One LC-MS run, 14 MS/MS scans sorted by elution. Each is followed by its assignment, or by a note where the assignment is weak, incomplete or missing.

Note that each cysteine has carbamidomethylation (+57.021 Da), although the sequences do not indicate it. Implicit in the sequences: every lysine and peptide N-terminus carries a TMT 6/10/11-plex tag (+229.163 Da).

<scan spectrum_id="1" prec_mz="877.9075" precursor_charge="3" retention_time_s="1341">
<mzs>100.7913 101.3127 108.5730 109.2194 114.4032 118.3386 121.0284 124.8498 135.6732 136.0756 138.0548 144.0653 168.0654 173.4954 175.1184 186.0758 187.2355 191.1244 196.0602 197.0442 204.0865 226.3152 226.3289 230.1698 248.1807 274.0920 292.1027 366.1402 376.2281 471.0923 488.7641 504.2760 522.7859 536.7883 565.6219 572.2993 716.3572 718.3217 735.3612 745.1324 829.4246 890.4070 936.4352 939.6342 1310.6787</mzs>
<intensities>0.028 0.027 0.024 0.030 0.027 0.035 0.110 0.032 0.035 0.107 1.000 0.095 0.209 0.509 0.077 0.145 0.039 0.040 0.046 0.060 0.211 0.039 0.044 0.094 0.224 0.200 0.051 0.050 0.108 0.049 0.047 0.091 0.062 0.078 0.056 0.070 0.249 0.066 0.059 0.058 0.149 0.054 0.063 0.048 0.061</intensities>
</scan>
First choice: unknown

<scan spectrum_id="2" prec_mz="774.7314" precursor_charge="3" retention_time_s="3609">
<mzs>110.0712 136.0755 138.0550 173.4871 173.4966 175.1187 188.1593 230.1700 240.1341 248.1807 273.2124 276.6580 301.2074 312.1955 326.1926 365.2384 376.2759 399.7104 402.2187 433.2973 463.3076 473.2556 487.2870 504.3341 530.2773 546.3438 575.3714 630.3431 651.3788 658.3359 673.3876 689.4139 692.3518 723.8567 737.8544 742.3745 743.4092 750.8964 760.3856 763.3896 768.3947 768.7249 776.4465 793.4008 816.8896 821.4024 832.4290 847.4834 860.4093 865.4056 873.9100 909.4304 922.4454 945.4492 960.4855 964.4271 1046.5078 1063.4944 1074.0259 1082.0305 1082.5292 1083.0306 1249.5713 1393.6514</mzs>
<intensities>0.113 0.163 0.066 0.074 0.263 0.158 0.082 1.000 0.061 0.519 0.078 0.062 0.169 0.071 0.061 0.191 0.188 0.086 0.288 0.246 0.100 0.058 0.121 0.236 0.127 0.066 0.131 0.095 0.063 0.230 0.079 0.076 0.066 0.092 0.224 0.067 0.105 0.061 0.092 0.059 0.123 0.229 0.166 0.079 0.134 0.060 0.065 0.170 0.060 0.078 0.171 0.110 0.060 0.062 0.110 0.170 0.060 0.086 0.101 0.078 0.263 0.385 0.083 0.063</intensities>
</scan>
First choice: none found

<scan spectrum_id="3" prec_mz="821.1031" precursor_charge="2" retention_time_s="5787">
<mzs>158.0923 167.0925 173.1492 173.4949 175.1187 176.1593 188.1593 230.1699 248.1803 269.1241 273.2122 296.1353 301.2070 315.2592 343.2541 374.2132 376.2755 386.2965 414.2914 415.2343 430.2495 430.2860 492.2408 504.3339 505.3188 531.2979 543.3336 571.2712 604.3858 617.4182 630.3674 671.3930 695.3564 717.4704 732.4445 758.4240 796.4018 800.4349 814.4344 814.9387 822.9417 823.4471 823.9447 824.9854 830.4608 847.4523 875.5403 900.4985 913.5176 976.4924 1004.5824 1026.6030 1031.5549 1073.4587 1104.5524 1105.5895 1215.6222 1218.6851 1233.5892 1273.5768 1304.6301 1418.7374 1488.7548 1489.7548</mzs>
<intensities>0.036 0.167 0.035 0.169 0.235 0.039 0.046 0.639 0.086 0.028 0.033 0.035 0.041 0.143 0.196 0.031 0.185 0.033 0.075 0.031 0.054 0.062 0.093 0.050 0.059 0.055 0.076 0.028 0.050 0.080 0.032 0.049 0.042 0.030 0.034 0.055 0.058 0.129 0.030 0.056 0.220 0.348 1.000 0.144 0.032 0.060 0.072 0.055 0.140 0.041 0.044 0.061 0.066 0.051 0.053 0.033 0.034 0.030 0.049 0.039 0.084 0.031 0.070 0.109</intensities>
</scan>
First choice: unidentified

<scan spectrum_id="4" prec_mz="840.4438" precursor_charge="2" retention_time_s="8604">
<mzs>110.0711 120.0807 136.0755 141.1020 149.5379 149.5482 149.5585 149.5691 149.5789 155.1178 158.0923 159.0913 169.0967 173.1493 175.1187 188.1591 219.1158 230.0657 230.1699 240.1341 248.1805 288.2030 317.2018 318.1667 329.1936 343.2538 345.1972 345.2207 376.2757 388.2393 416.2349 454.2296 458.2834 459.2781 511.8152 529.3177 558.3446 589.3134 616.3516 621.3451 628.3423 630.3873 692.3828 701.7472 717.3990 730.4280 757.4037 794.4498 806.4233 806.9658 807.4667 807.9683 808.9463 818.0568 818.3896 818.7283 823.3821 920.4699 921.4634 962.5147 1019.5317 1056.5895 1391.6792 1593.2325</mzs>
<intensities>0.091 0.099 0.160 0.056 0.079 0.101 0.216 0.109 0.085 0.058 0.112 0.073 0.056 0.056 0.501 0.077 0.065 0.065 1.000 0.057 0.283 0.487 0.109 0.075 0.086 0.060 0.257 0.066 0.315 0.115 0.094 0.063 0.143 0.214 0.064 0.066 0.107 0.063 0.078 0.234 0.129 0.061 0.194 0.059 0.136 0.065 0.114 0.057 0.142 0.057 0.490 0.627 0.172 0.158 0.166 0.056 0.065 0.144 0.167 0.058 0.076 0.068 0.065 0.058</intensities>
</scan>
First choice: no reliable match

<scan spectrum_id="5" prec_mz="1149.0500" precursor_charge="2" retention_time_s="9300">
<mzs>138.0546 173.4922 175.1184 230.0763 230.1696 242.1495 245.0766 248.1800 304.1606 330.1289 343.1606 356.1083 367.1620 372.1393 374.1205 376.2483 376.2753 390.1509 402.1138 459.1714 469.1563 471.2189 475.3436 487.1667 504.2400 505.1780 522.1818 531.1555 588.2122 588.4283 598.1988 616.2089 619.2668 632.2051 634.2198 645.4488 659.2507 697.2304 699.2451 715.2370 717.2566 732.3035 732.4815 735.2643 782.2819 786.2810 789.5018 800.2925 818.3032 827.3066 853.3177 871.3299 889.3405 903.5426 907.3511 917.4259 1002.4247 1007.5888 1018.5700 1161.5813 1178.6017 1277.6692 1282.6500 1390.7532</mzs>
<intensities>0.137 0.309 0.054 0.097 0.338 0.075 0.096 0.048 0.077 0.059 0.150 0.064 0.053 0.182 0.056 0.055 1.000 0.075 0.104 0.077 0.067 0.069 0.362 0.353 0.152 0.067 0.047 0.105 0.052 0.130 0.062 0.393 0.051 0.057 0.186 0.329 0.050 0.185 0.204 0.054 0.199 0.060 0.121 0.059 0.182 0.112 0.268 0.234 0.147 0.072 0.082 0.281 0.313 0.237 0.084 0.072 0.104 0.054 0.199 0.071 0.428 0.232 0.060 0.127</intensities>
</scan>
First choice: MSDNDDIEVESDADKR [less likely, 35%]
Matched peaks:
m/z 230.1696: intact tag
m/z 889.3405: b6-H2O
m/z 1277.6692: y9
m/z 1390.7532: y10
m/z 1002.4247: b7-H2O
m/z 907.3511: b6
m/z 175.1184: y1

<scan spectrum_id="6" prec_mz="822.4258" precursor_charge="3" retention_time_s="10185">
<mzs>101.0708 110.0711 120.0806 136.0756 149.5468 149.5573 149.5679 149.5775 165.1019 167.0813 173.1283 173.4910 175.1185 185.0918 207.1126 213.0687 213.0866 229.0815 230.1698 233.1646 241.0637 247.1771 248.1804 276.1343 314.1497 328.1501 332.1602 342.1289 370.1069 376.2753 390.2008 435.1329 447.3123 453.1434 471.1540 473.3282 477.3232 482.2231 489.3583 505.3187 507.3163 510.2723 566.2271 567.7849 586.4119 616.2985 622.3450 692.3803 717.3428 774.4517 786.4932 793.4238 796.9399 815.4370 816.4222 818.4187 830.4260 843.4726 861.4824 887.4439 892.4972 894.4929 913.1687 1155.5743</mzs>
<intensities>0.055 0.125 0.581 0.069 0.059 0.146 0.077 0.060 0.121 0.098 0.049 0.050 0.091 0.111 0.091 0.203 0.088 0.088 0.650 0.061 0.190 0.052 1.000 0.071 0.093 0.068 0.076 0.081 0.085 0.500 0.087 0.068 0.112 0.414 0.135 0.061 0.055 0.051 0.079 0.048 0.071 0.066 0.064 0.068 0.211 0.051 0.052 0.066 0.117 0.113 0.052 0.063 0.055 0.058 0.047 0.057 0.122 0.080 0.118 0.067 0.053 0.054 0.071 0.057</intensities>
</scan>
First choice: FSLDTVINPDDRVFEQGGAR [about even, 60%]
Matched peaks:
m/z 230.1698: intact tag
m/z 120.0806: imm. F
m/z 175.1185: y1
m/z 567.7849: y10^2+
m/z 887.4439: y16^2+
m/z 692.3803: b4
m/z 510.2723: y9^2+
m/z 793.4238: b5
m/z 101.0708: imm. Q
m/z 892.4972: b6
m/z 616.2985: y11-H2O^2+
m/z 816.4222: prec-H2O^3+

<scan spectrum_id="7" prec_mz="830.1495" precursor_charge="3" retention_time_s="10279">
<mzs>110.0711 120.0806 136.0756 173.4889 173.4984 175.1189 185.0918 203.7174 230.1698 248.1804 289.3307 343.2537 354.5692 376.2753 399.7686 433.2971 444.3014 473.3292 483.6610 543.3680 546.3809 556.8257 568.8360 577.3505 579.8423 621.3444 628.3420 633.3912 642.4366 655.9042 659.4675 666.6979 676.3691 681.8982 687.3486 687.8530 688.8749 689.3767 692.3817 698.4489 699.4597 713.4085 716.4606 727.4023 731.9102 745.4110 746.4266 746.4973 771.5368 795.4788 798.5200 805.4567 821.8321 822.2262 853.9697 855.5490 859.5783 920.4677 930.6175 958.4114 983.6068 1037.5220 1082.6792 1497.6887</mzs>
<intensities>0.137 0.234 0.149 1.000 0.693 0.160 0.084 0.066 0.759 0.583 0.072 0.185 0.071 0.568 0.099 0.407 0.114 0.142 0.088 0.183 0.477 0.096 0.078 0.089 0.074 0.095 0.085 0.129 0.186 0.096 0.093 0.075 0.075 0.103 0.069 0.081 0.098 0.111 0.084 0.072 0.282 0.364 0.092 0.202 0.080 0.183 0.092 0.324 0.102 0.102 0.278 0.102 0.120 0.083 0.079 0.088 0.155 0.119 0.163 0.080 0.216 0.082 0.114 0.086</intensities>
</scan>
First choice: none found

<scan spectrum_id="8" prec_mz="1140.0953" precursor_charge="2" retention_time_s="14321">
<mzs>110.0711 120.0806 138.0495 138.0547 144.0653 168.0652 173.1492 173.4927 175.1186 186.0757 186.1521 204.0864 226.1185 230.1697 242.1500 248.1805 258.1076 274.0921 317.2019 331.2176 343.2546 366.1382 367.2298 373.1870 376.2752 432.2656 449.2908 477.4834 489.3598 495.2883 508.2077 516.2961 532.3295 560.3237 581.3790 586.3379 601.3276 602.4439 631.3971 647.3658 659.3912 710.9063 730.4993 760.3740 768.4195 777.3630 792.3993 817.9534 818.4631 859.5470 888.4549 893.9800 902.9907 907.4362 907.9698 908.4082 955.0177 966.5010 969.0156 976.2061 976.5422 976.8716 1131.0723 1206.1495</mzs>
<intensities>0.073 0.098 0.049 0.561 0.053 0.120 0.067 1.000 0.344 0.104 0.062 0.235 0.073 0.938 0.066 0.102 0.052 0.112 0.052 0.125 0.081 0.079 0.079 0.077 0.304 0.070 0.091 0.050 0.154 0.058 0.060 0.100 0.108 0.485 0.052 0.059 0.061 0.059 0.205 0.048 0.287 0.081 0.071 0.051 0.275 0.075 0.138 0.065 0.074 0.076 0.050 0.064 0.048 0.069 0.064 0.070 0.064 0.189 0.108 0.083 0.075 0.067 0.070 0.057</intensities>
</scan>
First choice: TTQVPQFILDDFIQNDR [highly likely, 85%]
Explained intensity: 33%; Residues the ladder does not order: P5-D11, F12-D16
Matched peaks:
m/z 230.1697: intact tag
m/z 560.3237: b3
m/z 175.1186: y1
m/z 659.3912: b4
m/z 631.3971: a4
m/z 792.3993: y6
m/z 331.2176: b1
m/z 532.3295: a3
m/z 120.0806: imm. F
m/z 373.1870: int PQF
m/z 432.2656: b2

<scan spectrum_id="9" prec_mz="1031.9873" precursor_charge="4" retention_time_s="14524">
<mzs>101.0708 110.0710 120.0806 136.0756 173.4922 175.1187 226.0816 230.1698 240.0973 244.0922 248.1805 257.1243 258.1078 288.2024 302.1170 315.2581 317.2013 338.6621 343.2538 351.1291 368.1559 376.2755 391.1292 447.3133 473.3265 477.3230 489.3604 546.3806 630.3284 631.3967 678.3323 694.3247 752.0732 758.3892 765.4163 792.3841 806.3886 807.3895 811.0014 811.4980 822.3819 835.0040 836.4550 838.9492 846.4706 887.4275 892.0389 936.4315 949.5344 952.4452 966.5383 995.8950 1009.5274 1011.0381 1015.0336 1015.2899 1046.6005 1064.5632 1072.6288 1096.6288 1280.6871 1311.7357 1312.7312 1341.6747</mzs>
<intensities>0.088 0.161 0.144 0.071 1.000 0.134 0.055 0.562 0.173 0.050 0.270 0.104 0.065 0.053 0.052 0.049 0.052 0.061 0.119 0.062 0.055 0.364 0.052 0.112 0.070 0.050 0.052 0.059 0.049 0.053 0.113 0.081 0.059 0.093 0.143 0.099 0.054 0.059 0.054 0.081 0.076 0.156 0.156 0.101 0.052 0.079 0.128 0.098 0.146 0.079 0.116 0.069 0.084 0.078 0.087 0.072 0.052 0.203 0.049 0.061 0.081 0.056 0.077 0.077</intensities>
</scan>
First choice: unassigned

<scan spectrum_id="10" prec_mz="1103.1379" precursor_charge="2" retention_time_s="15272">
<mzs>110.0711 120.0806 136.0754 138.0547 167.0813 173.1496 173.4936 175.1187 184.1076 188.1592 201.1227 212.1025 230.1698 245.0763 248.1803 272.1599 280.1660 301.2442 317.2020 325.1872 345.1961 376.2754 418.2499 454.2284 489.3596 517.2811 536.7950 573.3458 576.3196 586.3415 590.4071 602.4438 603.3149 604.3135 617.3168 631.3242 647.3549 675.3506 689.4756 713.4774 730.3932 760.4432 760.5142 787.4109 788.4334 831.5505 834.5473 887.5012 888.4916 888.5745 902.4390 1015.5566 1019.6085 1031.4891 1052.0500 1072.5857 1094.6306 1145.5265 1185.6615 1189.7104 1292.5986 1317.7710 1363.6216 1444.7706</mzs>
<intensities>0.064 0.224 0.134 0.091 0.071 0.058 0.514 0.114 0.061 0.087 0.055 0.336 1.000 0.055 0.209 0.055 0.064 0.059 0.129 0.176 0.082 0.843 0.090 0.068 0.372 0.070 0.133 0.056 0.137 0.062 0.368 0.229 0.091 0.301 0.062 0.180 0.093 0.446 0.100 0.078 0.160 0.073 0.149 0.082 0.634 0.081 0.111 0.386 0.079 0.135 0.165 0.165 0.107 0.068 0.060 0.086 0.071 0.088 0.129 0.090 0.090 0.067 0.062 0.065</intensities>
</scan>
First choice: not identified
Seems to contain ions of: STGEALVQGLMGAAVTLK, 2+, precursor 1102.64. Ions: y1 376.2754, b2 418.2499, y2 489.3596, y3 590.4071, b4 604.3135, b5 675.3506, y4 689.4756, y5 760.5142, b6 788.4334, y6 831.5505, b7 887.5012, y7 888.5745, b8 1015.5566, y8 1019.6085, b9 1072.5857, b10 1185.6615, y10 1189.7104, y11 1317.7710, b13 1444.7706

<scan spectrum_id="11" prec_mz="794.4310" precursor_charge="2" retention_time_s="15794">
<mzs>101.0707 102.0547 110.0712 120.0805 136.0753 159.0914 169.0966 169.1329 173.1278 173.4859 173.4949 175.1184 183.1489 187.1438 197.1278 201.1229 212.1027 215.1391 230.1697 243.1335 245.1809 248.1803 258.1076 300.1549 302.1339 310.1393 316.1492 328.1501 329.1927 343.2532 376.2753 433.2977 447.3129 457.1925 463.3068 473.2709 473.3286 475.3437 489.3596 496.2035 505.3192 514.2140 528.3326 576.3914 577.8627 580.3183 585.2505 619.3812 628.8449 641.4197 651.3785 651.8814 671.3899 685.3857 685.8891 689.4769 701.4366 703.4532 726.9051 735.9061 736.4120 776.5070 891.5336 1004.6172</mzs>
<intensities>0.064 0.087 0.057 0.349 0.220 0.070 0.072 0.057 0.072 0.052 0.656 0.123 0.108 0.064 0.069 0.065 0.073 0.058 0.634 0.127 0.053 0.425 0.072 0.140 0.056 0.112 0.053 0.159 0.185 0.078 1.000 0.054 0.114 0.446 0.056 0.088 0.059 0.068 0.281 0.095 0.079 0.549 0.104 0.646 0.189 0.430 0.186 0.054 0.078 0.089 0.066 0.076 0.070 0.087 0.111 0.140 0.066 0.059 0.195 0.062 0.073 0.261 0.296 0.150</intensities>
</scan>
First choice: none found

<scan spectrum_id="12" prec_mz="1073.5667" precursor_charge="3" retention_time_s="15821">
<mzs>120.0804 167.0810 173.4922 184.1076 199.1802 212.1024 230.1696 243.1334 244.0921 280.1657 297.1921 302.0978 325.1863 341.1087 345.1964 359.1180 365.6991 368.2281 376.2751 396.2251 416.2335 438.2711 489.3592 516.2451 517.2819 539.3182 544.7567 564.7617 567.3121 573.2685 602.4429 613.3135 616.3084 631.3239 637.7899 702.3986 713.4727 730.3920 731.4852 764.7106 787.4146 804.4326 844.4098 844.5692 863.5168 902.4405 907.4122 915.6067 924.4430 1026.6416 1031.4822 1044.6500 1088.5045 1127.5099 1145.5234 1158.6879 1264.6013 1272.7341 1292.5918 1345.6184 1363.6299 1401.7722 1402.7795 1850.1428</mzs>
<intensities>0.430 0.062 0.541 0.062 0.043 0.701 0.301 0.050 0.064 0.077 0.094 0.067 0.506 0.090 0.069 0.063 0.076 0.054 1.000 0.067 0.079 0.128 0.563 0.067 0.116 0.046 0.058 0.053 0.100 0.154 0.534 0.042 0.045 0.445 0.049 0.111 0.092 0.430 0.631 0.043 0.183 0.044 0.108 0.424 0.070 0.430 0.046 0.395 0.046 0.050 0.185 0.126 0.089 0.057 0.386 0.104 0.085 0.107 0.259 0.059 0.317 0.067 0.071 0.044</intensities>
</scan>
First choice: no reliable match

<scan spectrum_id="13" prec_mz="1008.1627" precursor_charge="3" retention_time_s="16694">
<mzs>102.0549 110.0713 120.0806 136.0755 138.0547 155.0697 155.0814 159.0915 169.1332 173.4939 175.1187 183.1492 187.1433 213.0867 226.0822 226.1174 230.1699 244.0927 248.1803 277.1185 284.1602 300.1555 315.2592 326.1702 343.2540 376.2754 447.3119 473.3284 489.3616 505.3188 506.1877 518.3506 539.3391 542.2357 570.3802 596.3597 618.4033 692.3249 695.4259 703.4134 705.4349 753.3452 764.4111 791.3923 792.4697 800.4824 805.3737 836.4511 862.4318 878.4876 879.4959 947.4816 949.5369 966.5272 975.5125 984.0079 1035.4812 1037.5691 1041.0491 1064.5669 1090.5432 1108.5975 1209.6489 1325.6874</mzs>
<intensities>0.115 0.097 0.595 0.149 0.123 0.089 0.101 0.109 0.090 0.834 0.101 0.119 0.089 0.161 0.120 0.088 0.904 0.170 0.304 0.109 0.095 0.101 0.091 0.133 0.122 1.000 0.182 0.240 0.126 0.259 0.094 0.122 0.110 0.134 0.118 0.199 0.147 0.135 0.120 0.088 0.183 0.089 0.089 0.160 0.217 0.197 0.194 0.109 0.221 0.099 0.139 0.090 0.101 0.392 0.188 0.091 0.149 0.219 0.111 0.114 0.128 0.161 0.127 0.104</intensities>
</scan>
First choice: none found

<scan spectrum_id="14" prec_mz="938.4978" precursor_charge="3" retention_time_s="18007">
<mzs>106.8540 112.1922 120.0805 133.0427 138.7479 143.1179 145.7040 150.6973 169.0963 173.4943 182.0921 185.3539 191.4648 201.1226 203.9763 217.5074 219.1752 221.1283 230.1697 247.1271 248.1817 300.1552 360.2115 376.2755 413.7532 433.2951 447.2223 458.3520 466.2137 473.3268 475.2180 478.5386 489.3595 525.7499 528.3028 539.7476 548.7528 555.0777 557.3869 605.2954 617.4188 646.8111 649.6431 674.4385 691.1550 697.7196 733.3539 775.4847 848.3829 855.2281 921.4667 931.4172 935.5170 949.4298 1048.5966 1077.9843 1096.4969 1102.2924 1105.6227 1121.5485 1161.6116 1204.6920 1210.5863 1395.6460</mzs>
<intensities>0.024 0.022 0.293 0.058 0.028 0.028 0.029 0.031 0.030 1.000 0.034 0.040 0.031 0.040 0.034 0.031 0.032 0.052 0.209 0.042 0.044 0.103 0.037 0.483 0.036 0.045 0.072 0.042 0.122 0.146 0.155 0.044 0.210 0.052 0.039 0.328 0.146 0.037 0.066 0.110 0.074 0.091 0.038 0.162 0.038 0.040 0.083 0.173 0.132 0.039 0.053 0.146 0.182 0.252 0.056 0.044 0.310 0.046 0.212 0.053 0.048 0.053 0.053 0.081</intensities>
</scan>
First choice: no peptide assigned

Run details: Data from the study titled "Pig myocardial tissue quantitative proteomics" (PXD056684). Sample species: Sus scrofa domesticus. Sample conditions: strain: Large White; material: myocardial tissue. The sample was digested using trypsin. Acquisition: HCD on Orbitrap Fusion.